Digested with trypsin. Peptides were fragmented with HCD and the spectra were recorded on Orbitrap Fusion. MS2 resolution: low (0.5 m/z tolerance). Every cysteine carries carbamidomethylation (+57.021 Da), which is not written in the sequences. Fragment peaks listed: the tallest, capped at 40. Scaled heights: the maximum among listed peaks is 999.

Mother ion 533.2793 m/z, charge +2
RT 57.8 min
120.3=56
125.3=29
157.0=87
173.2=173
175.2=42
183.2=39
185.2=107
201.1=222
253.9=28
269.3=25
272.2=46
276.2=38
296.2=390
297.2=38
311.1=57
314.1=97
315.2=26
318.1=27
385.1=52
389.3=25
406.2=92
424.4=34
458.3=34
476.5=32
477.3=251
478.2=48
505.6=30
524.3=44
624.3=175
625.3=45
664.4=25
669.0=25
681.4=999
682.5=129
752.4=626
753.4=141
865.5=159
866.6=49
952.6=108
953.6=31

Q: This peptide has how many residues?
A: 10 residues in total.

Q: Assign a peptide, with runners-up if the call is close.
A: LSLAGFAACR [very strong]

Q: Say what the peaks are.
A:
157.0	y1-H2O
173.2	a2
175.2	y1
183.2	b2-H2O
201.1	b2
296.2	b3-H2O
314.1	b3
318.1	y2-NH3
385.1	b4
389.3	y3-NH3
406.2	y3
424.4	b5-H2O
477.3	y4
478.2	y4 isotope
524.3	precursor-H2O^2
624.3	y5
625.3	y5 isotope
664.4	y6-NH3
681.4	y6
682.5	y6 isotope
752.4	y7
753.4	y7 isotope
865.5	y8
866.6	y8 isotope
952.6	y9
953.6	y9 isotope